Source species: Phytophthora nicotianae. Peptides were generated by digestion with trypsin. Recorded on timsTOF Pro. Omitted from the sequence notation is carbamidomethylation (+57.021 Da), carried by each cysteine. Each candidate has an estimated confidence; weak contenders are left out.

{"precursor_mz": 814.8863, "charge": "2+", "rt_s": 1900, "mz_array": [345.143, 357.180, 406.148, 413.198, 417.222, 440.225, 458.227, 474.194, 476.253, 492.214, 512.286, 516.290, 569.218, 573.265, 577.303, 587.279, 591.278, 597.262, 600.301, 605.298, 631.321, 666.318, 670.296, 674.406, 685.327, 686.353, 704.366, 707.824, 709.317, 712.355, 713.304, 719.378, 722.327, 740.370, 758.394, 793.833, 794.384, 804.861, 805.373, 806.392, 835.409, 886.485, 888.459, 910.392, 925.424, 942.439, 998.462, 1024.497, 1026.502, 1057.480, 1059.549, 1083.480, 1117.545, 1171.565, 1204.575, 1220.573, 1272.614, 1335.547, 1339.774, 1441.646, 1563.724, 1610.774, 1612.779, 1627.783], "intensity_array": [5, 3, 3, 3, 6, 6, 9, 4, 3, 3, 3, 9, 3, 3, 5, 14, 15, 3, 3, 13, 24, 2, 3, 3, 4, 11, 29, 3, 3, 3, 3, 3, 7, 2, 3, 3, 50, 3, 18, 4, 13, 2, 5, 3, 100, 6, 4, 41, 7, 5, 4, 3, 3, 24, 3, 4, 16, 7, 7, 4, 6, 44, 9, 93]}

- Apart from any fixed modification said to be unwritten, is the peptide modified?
  No, none.

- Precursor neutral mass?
  It comes to 1627.758 Da, via (m/z − 1.00728) × 2.

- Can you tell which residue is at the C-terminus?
  R, that is, arginine.

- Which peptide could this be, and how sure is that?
  IDGATFVMYDVGGQR [0.99]

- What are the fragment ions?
  345.143 internal-DGAT, 357.180 b4, 417.222 y4, 458.227 b5, 516.290 y5, 577.303 a6, 605.298 b6, 631.321 y6, 686.353 b7-18, 704.366 b7, 794.384 y7, 806.392 prec-17^2+, 835.409 b8, 925.424 y8, 998.462 b9, 1024.497 y9, 1171.565 y10, 1272.614 y11